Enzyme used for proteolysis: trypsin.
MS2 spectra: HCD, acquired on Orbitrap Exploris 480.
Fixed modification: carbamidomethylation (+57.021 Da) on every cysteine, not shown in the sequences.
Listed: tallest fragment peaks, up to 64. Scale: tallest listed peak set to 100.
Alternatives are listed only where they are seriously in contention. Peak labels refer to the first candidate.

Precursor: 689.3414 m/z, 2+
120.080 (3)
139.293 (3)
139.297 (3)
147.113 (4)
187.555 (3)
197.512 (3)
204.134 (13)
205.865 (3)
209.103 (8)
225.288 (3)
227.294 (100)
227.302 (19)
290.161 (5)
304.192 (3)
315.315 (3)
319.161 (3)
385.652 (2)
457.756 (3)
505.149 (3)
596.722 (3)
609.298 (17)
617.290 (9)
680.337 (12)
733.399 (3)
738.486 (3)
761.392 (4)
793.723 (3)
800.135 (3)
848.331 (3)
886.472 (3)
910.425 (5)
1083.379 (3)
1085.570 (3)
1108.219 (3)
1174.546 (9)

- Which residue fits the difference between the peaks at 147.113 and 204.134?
  Delta = 57.021; match: glycine (G) (residue mass 57.021).

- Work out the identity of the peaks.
  147.113 -> y1 +K, 204.134 -> y2 +G, 319.161 -> y3 +D, 617.290 -> y7, 886.472 -> y9 +RI, 1085.570 -> y11 +AQ, 761.392 -> b6, 1174.546 -> b11, 733.399 -> a6, 680.337 -> precursor-18^2+

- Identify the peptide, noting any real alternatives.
  EYAQRIPSGGDGK (high)

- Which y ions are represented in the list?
  y1, y2, y3, y7, y9 and y11.

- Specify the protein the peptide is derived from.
  Integrin alpha-1 (ITGA1, P56199), residues 616 to 628.

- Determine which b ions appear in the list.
  b6 and b11.